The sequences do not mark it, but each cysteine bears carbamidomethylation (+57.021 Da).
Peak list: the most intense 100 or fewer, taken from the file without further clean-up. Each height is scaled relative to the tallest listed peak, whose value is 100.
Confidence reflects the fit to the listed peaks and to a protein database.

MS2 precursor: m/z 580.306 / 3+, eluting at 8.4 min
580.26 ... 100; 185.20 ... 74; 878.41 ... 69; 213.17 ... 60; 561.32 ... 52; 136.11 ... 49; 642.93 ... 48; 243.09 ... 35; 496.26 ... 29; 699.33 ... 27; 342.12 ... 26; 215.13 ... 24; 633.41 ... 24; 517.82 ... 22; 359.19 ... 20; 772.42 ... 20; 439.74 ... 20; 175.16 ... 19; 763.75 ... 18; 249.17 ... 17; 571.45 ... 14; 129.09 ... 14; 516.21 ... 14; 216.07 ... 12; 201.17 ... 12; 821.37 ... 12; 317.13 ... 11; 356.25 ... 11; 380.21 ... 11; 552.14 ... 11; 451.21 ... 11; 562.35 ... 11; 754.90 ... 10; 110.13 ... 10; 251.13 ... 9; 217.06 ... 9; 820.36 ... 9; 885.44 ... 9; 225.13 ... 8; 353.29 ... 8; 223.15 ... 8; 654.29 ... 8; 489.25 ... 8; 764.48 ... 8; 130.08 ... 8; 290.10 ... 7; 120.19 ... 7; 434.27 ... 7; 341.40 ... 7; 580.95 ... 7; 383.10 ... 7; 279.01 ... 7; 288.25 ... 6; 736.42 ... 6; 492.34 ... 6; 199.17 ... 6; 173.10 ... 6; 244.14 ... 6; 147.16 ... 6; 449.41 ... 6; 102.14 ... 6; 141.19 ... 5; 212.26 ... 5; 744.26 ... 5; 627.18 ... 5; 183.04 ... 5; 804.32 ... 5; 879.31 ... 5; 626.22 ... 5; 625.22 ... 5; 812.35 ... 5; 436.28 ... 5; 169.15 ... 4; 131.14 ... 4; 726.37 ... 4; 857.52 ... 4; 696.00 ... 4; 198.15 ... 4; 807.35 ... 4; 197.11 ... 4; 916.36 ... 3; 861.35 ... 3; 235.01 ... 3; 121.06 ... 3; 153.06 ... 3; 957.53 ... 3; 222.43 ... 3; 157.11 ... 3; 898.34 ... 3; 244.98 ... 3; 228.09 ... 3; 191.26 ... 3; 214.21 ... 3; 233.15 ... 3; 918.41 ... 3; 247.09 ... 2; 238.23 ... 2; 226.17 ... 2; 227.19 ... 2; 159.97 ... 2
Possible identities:
1. VLELYSGVGGMHHALR: very strong
Modified residues: none
Chemical formula: C77H123N23O21S
Intensity explained: 51%
Bond coverage: 14 of 15
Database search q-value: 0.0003
Order not shown by the fragments: G10-M11
Annotated peaks: imm. H = 110.13, imm. Y = 136.11, y1-18 = 157.11, y1 = 175.16, a2 = 185.20, b2 = 213.17, y2 = 288.25, y5^2 = 317.13, b3 = 342.12, y3 = 359.19, y8^2 = 439.74, y9^2 = 489.25, y4 = 496.26, y10^2 = 517.82, y11^2 = 561.32, y5 = 633.41, y12^2 = 642.93, y13^2 = 699.33, b14^2 = 726.37, y14^2 = 763.75, y7-17 = 804.32, y15^2 = 820.36, y7 = 821.37, y8 = 878.41, y8 iso1 = 879.31, b9 = 918.41

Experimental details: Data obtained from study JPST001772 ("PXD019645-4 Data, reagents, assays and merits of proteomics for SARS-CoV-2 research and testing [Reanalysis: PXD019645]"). Protein cleavage by trypsin. The peptides were measured on Orbitrap Fusion Lumos. Fragment tolerance: 0.5 m/z.